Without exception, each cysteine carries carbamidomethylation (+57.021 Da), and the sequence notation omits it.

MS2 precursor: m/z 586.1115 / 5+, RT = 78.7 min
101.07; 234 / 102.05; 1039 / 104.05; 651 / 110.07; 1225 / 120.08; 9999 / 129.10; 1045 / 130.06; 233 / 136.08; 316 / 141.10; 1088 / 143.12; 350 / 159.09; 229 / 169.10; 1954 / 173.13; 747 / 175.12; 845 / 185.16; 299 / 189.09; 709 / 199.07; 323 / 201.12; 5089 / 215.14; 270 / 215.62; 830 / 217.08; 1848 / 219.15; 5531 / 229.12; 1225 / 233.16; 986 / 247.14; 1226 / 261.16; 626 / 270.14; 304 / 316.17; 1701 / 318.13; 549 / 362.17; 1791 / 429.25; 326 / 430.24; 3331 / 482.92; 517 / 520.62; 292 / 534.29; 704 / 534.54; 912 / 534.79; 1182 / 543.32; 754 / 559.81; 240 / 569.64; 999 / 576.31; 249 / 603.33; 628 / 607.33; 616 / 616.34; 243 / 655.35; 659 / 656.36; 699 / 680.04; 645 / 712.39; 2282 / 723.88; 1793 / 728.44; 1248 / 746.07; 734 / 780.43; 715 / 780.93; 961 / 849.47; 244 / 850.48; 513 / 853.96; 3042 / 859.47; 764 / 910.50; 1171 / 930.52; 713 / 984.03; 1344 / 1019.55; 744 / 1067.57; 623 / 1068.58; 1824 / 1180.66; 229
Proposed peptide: FVDLSETPAFIFLHELHAMGKLPGTR (confident, 99%)
Chemical formula: C136H208N34O36S
Matched intensity: 88%
Bond coverage: 19 of 25
Protein match: Coiled-coil domain-containing protein 146 (CCDC146, Q8IYE0)
Protein positions: 38-63
Observed mass: 2925.521 Da
Annotation:
101.07; 234 "?" / 102.05; 1039 "imm. E" / 104.05; 651 "imm. M" / 110.07; 1225 "imm. H" / 120.08; 9999 "imm. F" / 129.10; 1045 "?" / 130.06; 233 "?" / 136.08; 316 "?" / 141.10; 1088 "internal PA-28" / 143.12; 350 "?" / 159.09; 229 "?" / 169.10; 1954 "internal PA" / 173.13; 747 "internal LS-28" / 175.12; 845 "y1" / 185.16; 299 "?" / 189.09; 709 "internal SE-28" / 199.07; 323 "internal SE-18" / 201.12; 5089 "internal LS" / 215.14; 270 "?" / 215.62; 830 "y4^2" / 217.08; 1848 "internal SE" / 219.15; 5531 "a2" / 229.12; 1225 "internal DL" / 233.16; 986 "internal FI-28" / 247.14; 1226 "b2" / 261.16; 626 "internal FI" / 270.14; 304 "internal TPA" / 316.17; 1701 "internal PAF" / 318.13; 549 "internal SET" / 362.17; 1791 "b3" / 429.25; 326 "internal PAFI" / 430.24; 3331 "y4" / 482.92; 517 "y13^3" / 520.62; 292 "y14^3" / 534.29; 704 "y10^2" / 534.54; 912 "?" / 534.79; 1182 "?" / 543.32; 754 "y5" / 559.81; 240 "?" / 569.64; 999 "y15^3" / 576.31; 249 "internal PAFIF" / 603.33; 628 "?" / 607.33; 616 "y16^3" / 616.34; 243 "?" / 655.35; 659 "y12^2" / 656.36; 699 "y17^3" / 680.04; 645 "y18^3" / 712.39; 2282 "y19^3" / 723.88; 1793 "y13^2" / 728.44; 1248 "y7" / 746.07; 734 "y20^3" / 780.43; 715 "y14^2" / 780.93; 961 "y14^2 iso1" / 849.47; 244 "?" / 850.48; 513 "?" / 853.96; 3042 "y15^2" / 859.47; 764 "y8" / 910.50; 1171 "y16^2" / 930.52; 713 "y9" / 984.03; 1344 "y17^2" / 1019.55; 744 "y18^2" / 1067.57; 623 "y10" / 1068.58; 1824 "?" / 1180.66; 229 "y11"

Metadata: The sample was sourced from Homo sapiens. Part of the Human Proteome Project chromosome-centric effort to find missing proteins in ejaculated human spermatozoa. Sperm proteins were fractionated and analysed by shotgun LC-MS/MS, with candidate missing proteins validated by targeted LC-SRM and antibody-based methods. Digestion: trypsin. Precursor fragmentation: HCD.